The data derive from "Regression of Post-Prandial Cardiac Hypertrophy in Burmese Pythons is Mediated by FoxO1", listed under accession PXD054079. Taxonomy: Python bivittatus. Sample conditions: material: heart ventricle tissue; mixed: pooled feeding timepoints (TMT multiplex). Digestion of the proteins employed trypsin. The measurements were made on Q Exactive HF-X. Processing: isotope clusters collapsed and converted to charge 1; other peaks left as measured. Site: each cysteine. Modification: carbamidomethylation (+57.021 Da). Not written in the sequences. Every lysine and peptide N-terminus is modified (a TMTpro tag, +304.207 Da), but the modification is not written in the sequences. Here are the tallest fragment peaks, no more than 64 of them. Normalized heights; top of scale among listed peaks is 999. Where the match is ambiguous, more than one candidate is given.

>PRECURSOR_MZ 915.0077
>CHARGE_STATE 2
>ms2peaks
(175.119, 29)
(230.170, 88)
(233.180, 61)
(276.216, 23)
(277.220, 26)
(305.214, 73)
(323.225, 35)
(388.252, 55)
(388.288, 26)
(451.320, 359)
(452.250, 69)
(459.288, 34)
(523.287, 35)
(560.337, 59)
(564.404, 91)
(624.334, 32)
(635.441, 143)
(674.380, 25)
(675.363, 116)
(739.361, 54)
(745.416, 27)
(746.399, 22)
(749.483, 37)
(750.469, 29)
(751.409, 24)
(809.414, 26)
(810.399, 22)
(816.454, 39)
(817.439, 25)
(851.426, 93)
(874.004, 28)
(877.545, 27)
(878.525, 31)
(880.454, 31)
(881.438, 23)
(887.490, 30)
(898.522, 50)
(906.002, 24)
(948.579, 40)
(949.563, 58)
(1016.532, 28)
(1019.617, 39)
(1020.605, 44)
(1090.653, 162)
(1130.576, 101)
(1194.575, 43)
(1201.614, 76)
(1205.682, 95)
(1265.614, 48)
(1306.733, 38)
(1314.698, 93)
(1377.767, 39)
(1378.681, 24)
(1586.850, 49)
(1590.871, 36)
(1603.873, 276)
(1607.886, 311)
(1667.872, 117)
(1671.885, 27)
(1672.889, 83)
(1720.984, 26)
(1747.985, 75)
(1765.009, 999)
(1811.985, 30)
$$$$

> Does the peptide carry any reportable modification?
Yes, as follows: oxidation on M1 and deamidation on N4.

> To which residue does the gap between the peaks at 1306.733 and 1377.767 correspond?
Gap 71.034: alanine (A), residue mass 71.037.

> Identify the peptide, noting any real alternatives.
  M(ox)ATN(deam)AAAQNAIK	confident, 99%

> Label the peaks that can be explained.
451.320 [y1]; 564.404 [y2]; 635.441 [y3]; 749.483 [y4]; 877.545 [y5]; 948.579 [y6]; 1019.617 [y7]; 1090.653 [y8]; 1205.682 [y9]; 1306.733 [y10]; 1377.767 [y11]; 452.250 [b1]; 523.287 [b2]; 624.334 [b3]; 739.361 [b4]; 810.399 [b5]; 881.438 [b6]; 1194.575 [b9]; 1265.614 [b10]; 459.288 [b2-64]; 560.337 [b3-64]; 675.363 [b4-64]; 746.399 [b5-64]; 817.439 [b6-64]; 1016.532 [b8-64]; 1130.576 [b9-64]; 1201.614 [b10-64]; 1314.698 [b11-64]; 906.002 [parent-18(2+)]; 305.214 [tag ion]

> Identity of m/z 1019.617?
Ion y7 is the peak at m/z 1019.617: the last 7 residues (AAQNAIK), charge 1+.